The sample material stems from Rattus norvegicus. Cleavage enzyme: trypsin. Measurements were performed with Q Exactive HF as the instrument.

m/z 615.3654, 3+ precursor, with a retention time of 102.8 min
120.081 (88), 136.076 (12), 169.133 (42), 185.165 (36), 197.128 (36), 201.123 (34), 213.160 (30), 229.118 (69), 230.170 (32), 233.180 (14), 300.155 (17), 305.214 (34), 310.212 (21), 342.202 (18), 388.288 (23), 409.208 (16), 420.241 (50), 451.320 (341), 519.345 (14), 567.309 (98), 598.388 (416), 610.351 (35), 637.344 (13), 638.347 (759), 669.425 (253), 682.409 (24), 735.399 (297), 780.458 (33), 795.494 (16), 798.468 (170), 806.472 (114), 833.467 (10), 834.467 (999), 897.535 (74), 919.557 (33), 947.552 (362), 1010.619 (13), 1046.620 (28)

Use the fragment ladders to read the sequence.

The precursor has m/z 615.3654 and charge 3+, which gives a neutral mass of 1843.074 Da.

From the C-terminus, the y series, with water plus one proton (19.018) as its origin:
y1 451.320: +432.302 = K(+304.21)
y2 598.388: +147.068 = F
y3 669.425: +71.037 = A
y4 798.468: +129.043 = E
y5 897.535: +99.067 = V
y6 1010.619: +113.084 = L/I
Step from the final y ion to the whole peptide (MH+): 833.46 = a gap of unknown composition

From the N-terminus, the b series, with one proton (1.007) as its origin:
b1 420.241: +419.234 = D with the terminal +304.21
b2 567.309: +147.068 = F
b3 638.347: +71.038 = A
b4 735.399: +97.052 = P
b5 834.467: +99.068 = V
b6 947.552: +113.085 = L/I
b7 1046.620: +99.068 = V

With a calculated mass of 1843.074 Da, [TMTpro]-DFAPVIVEAFK[TMTpro] is the matched peptide. The ladders do not distinguish L from I.

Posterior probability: 99%
Explained peaks: 834.467 is b5; 638.347 is b3; 598.388 is y2; 947.552 is b6; 451.320 is y1; 735.399 is b4; 669.425 is y3; 798.468 is y4; 806.472 is a5; 567.309 is b2; 120.081 is imm. F; 897.535 is y5; 229.118 is internal-VE; 420.241 is b1; 169.133 is internal-PV-CO; 197.128 is internal-PV; 185.165 is internal-VI-CO; 610.351 is a3; 305.214 is tag ion; 201.123 is internal-VE-CO; 919.557 is a6; 780.458 is y4-H2O; 213.160 is internal-VI; 1046.620 is b7; 310.212 is internal-PVI; 342.202 is internal-IVE; 300.155 is internal-VEA; 1010.619 is y6